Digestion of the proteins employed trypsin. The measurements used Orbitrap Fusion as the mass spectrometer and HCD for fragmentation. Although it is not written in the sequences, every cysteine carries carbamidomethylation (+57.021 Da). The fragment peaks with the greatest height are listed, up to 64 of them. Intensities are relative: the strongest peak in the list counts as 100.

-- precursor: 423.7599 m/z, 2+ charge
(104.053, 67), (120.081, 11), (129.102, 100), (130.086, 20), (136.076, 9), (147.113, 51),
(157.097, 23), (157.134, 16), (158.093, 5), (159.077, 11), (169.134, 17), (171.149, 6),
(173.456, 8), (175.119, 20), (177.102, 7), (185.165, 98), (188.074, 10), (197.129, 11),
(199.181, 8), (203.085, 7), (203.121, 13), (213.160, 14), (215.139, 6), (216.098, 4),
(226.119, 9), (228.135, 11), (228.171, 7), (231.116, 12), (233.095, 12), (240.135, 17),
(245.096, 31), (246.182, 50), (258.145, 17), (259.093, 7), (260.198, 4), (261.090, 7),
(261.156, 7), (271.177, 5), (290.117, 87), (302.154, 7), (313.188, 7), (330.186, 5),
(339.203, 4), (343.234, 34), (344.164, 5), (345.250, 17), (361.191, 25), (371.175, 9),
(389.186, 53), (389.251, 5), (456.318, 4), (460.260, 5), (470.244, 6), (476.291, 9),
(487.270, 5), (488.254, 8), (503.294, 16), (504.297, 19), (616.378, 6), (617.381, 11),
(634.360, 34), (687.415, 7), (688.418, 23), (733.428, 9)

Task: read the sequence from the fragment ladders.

The precursor sits at m/z 423.7599 with charge 2+, so the neutral mass is 845.505 Da.

y-ion series, C-terminus onward, starting at 19.018 (water plus a proton):
y1 147.113: +128.095 = K
y2 246.182: +99.069 = V
y3 345.250: +99.068 = V
y4 476.291: +131.041 = M
y6 634.360: +158.069 = a gap, perhaps A + S, or G + T
y7 733.428: +99.068 = V
From the final y ion to the whole peptide (MH+): 113.08 = L/I

These singly charged ions give only part of the sequence: LV<158.069>MVVK. Read L as L or I.

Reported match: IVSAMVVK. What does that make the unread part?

The gap of 158.069 is SA, calculated 158.069.
Whole peptide: calculated 845.504 Da, measured 845.505.

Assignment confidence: 99%
Fragment assignments:
  129.102 y(1)-H2O+
  185.165 a(2)+
  290.117 SAM internal
  104.053 M immonium
  389.186 VSAM internal
  147.113 y(1)+
  246.182 y(2)+
  634.360 y(6)+
  130.086 y(1)-NH3+
  258.145 VSA internal
  345.250 y(3)+
  240.135 VSA-H2O internal
  213.160 b(2)+
  476.291 y(4)+
  733.428 y(7)+
  302.154 AMV internal
  228.171 y(2)-H2O+
  330.186 MVV internal
Likely interfering peptide: GVAINTLR, 2+, precursor 422.26. Ions: b(2)+ 157.097, y(1)+ 175.119, b(3)+ 228.135, y(3)+ 389.251, y(4)+ 503.294, y(5)+ 616.378, y(6)+ 687.415